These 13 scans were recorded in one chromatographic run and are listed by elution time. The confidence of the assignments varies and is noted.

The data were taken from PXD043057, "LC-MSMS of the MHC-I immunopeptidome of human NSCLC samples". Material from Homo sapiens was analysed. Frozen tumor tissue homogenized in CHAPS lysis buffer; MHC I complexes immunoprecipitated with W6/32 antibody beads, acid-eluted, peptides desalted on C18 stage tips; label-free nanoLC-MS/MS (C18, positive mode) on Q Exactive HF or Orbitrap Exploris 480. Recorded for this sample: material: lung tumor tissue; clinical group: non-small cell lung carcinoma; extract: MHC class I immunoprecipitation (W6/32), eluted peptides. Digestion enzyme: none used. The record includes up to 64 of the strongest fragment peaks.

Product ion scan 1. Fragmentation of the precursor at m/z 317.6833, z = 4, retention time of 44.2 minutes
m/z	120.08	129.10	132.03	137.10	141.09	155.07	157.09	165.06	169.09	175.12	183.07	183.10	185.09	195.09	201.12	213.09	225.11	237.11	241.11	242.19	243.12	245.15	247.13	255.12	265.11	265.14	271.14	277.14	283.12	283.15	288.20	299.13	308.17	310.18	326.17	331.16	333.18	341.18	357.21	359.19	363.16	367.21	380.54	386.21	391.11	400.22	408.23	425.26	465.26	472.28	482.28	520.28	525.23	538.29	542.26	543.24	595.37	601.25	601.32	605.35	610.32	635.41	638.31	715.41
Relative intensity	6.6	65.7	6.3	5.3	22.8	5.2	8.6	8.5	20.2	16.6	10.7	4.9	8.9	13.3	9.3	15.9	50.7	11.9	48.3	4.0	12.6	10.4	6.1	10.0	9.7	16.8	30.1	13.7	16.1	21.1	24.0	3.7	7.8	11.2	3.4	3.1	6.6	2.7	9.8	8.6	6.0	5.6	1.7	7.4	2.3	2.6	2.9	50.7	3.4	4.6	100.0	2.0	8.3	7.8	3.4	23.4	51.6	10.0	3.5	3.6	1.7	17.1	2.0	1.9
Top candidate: no peptide assigned

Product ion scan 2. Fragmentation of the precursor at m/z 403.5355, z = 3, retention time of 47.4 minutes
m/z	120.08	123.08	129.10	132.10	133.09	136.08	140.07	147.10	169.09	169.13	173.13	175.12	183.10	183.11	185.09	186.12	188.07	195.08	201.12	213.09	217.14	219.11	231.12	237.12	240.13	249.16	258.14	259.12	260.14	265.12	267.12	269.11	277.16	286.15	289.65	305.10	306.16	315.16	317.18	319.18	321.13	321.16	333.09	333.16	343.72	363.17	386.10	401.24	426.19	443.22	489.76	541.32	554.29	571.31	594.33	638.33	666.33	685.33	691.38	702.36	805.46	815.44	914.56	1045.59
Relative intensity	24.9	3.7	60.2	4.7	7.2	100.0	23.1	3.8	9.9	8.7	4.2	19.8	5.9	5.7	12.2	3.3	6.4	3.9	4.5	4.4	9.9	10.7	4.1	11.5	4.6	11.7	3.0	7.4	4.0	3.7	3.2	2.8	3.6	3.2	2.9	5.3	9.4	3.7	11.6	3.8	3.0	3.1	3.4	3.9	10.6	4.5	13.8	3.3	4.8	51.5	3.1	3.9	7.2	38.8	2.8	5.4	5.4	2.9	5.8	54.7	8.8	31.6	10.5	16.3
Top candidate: ETYLMKHMR (0.99)
Modifications: none
Elemental formula: C52H85N15O14S2
Precursor error: +0.4 ppm
Marked peaks: 175.12 is y1 | 306.16 is y2 | 443.22 is y3 | 571.31 is y4 | 702.36 is y5 | 815.44 is y6 | 489.76 is y7²⁺ | 426.19 is y3-NH3 | 554.29 is y4-NH3 | 685.33 is y5-NH3 | 213.09 is b2-H2O | 237.12 is int(TY-CO) | 249.16 is int(YL-CO) | 260.14 is int(MK) | 265.12 is int(TY) | 269.11 is int(HM) | 277.16 is int(YL) | 136.08 is imm(Y)

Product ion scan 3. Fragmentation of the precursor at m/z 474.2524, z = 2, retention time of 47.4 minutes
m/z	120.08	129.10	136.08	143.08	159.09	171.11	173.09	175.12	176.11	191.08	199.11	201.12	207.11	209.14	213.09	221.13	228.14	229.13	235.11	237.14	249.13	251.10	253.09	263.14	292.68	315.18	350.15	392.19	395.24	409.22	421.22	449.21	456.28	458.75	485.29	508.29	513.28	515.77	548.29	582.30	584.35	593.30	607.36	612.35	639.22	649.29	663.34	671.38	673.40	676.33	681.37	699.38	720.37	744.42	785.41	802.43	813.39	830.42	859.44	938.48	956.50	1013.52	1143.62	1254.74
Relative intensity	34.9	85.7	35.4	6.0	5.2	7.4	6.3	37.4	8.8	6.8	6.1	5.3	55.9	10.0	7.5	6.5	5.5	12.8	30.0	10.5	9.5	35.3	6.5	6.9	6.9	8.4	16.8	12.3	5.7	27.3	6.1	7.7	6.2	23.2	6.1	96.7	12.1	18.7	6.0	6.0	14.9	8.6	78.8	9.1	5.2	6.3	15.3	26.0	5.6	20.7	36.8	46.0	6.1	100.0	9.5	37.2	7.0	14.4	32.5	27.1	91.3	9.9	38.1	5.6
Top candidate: VQREVSMV (0.65) or AVGRLDSMV (0.15)
More than one peptide fits the precursor and some of the fragments.
Marked peaks (first sequence): 249.13 is y2 | 720.37 is y6 | 228.14 is b2 | 513.28 is b4 | 612.35 is b5 | 699.38 is b6 | 830.42 is b7 | 681.37 is b6-H2O | 813.39 is b7-NH3 | 485.29 is a4 | 584.35 is a5 | 671.38 is a6 | 802.43 is a7
Probably co-isolated: KSFTPDHVVYAR (3+), giving 175.12 is y1 | 409.22 is y3 | 508.29 is y4 | 607.36 is y5 | 676.33 is b6 | 744.42 is y6 | 859.44 is y7 | 956.50 is y8

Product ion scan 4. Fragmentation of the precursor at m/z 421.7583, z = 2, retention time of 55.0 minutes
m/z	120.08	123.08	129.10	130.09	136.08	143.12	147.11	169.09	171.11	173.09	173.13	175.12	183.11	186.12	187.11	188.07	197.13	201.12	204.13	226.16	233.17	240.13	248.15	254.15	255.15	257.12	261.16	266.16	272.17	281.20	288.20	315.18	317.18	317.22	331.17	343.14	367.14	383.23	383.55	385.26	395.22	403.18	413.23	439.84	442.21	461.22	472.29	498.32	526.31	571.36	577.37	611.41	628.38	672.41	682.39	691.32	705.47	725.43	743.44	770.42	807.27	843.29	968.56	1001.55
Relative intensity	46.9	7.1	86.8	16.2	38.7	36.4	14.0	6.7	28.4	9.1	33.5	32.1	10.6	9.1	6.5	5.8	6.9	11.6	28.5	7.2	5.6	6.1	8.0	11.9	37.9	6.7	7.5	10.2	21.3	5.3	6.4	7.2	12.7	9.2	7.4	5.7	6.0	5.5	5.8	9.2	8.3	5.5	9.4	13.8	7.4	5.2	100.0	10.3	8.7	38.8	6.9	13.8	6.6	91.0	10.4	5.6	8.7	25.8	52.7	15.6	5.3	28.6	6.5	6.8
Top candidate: VATVSLPR (0.99)
Modifications: none
Elemental formula: C37H67N11O11
Precursor error: -0.1 ppm
Marked peaks: 175.12 is y1 | 272.17 is y2 | 385.26 is y3 | 472.29 is y4 | 571.36 is y5 | 672.41 is y6 | 743.44 is y7 | 171.11 is b2 | 255.15 is y2-NH3 | 725.43 is y7-H2O | 254.15 is b3-H2O | 143.12 is a2 | 173.09 is int(AT) | 173.13 is int(TV-CO) | 183.11 is int(TV-H2O) | 187.11 is int(VS) | 201.12 is int(TV)

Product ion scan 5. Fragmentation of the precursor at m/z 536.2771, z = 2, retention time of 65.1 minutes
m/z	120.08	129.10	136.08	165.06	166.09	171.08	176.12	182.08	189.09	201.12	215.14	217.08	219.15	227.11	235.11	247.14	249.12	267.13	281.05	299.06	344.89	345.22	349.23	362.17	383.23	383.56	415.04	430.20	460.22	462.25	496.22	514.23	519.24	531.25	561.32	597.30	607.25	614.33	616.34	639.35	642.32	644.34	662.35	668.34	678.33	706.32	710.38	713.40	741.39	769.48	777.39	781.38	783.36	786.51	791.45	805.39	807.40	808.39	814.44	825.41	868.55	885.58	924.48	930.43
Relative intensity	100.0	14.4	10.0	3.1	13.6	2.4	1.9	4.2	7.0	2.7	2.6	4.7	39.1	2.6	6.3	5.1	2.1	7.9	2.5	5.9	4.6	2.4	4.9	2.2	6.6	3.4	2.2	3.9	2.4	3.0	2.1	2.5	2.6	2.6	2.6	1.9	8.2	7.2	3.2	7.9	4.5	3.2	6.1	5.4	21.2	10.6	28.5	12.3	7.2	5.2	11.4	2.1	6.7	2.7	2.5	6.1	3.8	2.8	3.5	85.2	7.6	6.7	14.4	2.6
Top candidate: FSPRTSTIY (0.15) or FVDHEKPLS (0.10)
More than one peptide fits the precursor and some of the fragments.
Marked peaks (first sequence): 182.08 is y1 | 924.48 is y8 | 235.11 is b2 | 777.39 is b7 | 120.08 is imm(F) | 136.08 is imm(Y)

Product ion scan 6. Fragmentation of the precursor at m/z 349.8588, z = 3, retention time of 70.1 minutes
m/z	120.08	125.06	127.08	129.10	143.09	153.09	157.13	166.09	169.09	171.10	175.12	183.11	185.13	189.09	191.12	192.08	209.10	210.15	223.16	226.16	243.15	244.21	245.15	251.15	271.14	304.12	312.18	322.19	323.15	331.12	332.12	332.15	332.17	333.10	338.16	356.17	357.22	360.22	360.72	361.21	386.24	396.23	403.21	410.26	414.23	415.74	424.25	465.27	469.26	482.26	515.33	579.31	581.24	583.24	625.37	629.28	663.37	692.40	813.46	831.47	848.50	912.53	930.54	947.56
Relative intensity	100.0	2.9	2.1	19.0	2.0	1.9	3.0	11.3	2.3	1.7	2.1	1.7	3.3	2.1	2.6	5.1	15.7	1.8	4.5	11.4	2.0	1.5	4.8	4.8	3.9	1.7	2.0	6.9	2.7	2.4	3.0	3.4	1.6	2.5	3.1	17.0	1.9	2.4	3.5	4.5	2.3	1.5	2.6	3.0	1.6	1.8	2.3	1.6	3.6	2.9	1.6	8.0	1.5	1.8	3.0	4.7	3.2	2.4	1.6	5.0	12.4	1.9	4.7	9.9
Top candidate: FAHLPKSTF (0.85)
Modifications: none
Elemental formula: C51H74N12O12
Precursor error: -0.3 ppm
Marked peaks: 166.09 is y1 | 482.26 is y4 | 579.31 is y5 | 692.40 is y6 | 356.17 is b3 | 469.26 is b4 | 338.16 is b3-H2O | 191.12 is a2 | 189.09 is int(ST) | 209.10 is int(AH) | 223.16 is int(HL-CO) | 226.16 is int(PK) | 251.15 is int(HL) | 322.19 is int(AHL) | 414.23 is int(PKST) | 120.08 is imm(F)

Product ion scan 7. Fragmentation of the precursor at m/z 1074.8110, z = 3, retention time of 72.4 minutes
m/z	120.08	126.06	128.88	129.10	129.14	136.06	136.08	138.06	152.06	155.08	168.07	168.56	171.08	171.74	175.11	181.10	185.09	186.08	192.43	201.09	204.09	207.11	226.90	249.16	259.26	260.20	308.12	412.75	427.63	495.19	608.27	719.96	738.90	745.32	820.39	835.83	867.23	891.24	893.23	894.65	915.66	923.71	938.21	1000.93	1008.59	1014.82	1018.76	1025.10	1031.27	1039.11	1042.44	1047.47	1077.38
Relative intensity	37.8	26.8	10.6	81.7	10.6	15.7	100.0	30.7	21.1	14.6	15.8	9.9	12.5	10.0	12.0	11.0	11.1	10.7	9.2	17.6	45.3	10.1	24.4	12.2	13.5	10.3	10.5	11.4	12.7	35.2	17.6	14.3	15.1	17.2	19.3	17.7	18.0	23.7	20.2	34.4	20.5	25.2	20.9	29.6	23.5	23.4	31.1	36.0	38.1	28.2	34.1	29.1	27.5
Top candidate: none found

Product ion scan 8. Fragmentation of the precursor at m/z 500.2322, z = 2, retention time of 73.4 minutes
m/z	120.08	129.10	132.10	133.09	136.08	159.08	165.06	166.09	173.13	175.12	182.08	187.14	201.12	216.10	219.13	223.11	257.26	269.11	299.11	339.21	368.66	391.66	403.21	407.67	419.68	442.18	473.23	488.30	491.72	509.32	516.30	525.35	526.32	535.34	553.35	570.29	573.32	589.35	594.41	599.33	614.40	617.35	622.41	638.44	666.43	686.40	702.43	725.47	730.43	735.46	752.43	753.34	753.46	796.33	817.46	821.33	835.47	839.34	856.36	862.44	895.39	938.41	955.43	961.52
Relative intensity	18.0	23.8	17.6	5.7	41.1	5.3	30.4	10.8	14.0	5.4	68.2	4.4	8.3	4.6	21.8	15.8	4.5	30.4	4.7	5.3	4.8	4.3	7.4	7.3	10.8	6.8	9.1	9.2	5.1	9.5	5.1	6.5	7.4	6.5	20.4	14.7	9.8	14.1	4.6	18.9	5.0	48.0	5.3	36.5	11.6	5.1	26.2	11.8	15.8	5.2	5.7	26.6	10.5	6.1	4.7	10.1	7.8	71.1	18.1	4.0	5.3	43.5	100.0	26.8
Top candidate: not identified

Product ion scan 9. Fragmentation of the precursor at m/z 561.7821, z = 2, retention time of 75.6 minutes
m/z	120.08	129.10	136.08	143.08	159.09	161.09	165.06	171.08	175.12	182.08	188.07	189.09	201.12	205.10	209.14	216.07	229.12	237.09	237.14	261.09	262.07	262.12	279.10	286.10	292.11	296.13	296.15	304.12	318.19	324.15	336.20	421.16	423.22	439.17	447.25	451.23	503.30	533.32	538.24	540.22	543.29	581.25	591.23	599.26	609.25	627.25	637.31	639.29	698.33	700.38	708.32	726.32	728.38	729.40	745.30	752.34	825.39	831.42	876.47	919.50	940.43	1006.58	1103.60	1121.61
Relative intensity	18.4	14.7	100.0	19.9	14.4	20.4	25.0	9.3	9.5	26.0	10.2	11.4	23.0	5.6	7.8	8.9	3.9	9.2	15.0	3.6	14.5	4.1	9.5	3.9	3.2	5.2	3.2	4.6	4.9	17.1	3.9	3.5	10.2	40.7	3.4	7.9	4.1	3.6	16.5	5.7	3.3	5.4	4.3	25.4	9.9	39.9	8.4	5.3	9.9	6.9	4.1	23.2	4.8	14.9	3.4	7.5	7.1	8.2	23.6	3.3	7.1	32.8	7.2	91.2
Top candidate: not identified

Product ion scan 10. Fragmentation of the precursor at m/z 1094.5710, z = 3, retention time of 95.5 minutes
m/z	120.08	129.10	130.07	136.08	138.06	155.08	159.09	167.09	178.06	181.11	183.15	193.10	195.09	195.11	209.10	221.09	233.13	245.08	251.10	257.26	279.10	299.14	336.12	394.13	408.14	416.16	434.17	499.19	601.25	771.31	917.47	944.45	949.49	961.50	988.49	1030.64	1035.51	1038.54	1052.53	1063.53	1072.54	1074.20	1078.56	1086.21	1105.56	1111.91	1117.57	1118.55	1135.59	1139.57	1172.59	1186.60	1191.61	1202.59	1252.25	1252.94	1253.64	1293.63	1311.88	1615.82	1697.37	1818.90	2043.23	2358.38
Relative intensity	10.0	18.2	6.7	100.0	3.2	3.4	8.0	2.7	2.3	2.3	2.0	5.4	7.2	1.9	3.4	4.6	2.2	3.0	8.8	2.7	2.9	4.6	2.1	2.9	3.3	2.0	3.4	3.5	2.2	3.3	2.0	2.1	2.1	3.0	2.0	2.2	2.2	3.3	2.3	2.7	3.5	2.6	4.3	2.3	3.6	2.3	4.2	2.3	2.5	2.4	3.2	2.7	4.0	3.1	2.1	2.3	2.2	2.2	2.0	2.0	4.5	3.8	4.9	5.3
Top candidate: not identified

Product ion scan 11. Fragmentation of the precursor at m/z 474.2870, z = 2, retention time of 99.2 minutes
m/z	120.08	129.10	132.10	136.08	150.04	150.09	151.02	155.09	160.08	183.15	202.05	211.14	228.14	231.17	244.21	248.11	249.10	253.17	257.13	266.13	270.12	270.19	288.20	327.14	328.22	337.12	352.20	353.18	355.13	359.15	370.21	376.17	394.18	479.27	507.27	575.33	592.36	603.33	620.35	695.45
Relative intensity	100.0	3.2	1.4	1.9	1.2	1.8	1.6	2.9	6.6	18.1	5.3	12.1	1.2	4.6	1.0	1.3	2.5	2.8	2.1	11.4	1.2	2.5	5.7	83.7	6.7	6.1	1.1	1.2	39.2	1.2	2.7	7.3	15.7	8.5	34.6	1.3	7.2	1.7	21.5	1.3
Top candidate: HQQLIPLV (0.90)
Modifications: none
Elemental formula: C44H74N12O11
Precursor error: -0.6 ppm
Marked peaks: 231.17 is y2 | 328.22 is y3 | 266.13 is b2 | 394.18 is b3 | 507.27 is b4 | 620.35 is b5 | 248.11 is b2-H2O | 249.10 is b2-NH3 | 376.17 is b3-H2O | 603.33 is b5-NH3 | 479.27 is a4 | 592.36 is a5 | 370.21 is int(QQL)

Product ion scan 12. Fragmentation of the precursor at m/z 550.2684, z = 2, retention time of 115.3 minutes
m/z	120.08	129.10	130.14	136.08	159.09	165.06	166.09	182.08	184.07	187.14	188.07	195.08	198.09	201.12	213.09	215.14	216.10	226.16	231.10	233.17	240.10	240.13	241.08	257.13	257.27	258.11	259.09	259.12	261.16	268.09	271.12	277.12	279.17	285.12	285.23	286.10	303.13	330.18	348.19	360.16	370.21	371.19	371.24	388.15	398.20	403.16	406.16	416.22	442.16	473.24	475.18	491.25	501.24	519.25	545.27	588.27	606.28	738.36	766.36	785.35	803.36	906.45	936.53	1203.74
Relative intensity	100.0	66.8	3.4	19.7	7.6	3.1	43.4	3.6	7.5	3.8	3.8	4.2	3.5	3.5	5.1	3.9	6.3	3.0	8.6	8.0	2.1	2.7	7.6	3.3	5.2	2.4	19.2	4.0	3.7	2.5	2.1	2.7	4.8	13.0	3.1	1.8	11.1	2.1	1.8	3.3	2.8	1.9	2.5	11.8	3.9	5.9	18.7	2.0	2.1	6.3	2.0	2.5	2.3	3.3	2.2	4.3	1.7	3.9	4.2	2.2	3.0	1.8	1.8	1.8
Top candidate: EEFISNTLF (0.98)
Modifications: none
Elemental formula: C51H74N10O17
Precursor error: -1.0 ppm
Marked peaks: 166.09 is y1 | 279.17 is y2 | 259.09 is b2 | 406.16 is b3 | 519.25 is b4 | 606.28 is b5 | 261.16 is y2-H2O | 241.08 is b2-H2O | 388.15 is b3-H2O | 501.24 is b4-H2O | 588.27 is b5-H2O | 803.36 is b7-H2O | 231.10 is a2 | 491.25 is a4 | 187.14 is int(TL-CO) | 198.09 is int(NT-H2O) | 201.12 is int(IS) | 215.14 is int(TL) | 216.10 is int(NT) | 277.12 is int(EF) | 285.12 is int(SNT-H2O) | 303.13 is int(SNT) | 330.18 is int(FIS-H2O) | 348.19 is int(FIS) | 416.22 is int(ISNT) | 120.08 is imm(F)

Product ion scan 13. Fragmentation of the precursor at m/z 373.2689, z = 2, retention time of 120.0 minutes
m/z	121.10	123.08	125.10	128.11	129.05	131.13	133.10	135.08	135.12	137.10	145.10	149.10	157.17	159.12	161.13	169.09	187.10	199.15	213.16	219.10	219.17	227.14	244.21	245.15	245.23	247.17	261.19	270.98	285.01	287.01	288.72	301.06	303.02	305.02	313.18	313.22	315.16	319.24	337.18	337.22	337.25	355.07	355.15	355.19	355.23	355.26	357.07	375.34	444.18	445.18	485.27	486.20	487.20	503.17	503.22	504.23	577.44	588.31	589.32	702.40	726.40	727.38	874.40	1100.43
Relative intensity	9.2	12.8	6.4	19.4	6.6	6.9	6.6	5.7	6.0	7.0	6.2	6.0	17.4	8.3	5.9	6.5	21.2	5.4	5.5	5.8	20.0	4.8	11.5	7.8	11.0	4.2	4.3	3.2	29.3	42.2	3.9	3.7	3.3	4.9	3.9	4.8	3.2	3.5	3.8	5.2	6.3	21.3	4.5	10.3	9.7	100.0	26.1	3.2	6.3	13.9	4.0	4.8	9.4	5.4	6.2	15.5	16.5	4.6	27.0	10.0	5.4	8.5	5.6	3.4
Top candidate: unassigned